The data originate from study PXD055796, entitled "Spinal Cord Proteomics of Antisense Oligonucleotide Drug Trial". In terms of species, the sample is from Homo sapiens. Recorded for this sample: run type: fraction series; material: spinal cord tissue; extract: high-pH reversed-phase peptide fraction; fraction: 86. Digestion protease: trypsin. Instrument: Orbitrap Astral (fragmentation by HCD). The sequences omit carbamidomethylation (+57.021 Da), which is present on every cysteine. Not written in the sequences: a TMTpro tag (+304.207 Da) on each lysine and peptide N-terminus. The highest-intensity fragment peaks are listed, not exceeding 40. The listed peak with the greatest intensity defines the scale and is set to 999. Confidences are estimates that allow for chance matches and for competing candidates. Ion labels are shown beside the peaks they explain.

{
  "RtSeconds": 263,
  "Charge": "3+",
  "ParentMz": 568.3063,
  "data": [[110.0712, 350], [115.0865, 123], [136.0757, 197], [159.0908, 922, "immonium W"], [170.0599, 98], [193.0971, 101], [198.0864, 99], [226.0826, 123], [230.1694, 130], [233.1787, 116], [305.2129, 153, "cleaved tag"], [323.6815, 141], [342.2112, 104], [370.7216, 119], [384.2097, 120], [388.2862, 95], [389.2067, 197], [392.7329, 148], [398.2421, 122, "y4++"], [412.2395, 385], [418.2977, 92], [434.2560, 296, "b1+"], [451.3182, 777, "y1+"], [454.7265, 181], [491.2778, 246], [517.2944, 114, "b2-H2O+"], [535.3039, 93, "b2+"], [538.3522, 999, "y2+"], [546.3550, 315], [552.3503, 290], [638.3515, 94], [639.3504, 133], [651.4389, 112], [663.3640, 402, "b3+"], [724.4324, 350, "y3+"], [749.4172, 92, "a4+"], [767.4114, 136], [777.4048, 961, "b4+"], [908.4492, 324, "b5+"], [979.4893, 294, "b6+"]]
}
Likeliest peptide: ETQNMAWSK
How sure: near certain, 99%
PTMs: only the fixed ones
Precursor mass error: -2.0 ppm
Bond coverage: 8 of 8
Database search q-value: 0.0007
Precursor neutral mass: 1701.897 Da
Order not fixed by the main ion series: none